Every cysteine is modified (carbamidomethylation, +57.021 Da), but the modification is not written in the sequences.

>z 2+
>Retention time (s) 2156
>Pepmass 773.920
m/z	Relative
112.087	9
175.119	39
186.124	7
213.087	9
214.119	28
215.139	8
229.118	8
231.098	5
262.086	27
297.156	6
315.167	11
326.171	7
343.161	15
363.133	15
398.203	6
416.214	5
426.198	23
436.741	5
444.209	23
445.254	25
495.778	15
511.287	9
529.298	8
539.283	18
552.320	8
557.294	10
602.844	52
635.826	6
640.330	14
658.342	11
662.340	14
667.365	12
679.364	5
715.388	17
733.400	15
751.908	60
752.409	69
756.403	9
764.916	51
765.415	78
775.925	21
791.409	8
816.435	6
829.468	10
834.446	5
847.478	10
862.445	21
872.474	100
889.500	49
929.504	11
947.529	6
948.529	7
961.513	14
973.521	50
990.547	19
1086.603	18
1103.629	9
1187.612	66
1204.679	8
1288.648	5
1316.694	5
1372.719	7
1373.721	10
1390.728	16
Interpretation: GGVETLTPISFNRR, confident, 99%
Molecular formula: C67H111N21O21; Calculated monoisotopic mass: 1545.8263 Da; Explained intensity: 63%; Measured neutral mass: 1545.825 Da; Stretches of unproven order: G1-V3, P8-I9, S10-R13
Annotation: y7-NH3 = 872.47, precursor-H2O 2+ 13C = 765.42, y10 2+ = 602.84, precursor-H2O 2+ = 764.92, y8-NH3 = 973.52, y7 = 889.50, y1 = 175.12, b3 = 214.12, b5 = 444.21, b5-H2O = 426.20, y8 = 990.55, b6-H2O = 539.28, y9-NH3 = 1086.60, int(PISFNR) = 715.39, b4 = 343.16, y8 2+ = 495.78, y5-NH3 = 662.34, b7-H2O = 640.33, y11 2+ = 667.37, a4 = 315.17, b7 = 658.34, b6 = 557.29, b13 13C = 1373.72, int(ET-H2O) = 213.09, y9 = 1103.63, immonium R-NH3 = 112.09, a6 = 529.30, y9 2+ = 552.32, int(VE) = 229.12, int(TL) = 215.14, y10 = 1204.68, b13 = 1372.72, a3 = 186.12, a5 = 416.21, y11-NH3 = 1316.69, y5 = 679.36, y7-NH3 2+ = 436.74, int(ET) = 231.10

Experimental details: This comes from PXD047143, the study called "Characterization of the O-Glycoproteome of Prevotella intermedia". The sample material stems from Prevotella intermedia ATCC 25611 = DSM 20706. Sample details: strain: ATCC 25611. The enzyme used for digestion was trypsin. Instrument used: Orbitrap Fusion Lumos.